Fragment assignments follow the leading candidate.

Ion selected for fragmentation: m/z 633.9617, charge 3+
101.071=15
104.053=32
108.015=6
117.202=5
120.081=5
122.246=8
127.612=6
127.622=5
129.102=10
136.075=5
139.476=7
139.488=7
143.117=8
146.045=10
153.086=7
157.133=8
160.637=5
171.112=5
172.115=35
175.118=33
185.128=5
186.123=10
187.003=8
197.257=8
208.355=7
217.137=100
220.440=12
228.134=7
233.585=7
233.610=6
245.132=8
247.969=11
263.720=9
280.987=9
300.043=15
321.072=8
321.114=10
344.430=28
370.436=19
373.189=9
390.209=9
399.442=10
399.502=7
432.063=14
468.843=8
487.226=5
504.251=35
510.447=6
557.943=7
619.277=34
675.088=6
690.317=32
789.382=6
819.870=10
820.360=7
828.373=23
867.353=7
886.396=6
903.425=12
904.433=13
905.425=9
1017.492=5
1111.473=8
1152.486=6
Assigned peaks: y1 +R at 175.118 | y4 +SGA at 390.209 | y5 +N at 504.251 | y6 +D at 619.277 | y7 +A at 690.317 | y8 +V at 789.382 | y9 +N at 903.425 | y15^2 at 828.373 | b2 +MI at 245.132 | b3 +Q at 373.189 | y5-NH3 at 487.226 | y9-NH3 at 886.396 | a2 at 217.137 | internal VA-CO at 143.117 | internal VA at 171.112 | internal LN at 228.134 | Imm-Q at 101.071 | Imm-M at 104.053 | y9 13C at 904.433
Plausible peptides:
1. MIQEQTMLNVADNSGAR + a sodium ion in place of a proton (+21.982 Da) (site open) - fairly high
Source protein: Large ribosomal subunit protein uL14 (rplN, P0ADY5)
Neutral mass: 1898.863 Da

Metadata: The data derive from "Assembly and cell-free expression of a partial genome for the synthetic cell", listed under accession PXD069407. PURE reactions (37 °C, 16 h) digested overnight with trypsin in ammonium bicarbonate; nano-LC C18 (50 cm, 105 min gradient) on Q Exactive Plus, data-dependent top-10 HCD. The sample: material: cell-free expression reaction (PURE system); time: 16 h at 37 °C; extract: tryptic digest. Proteolytic enzyme: trypsin.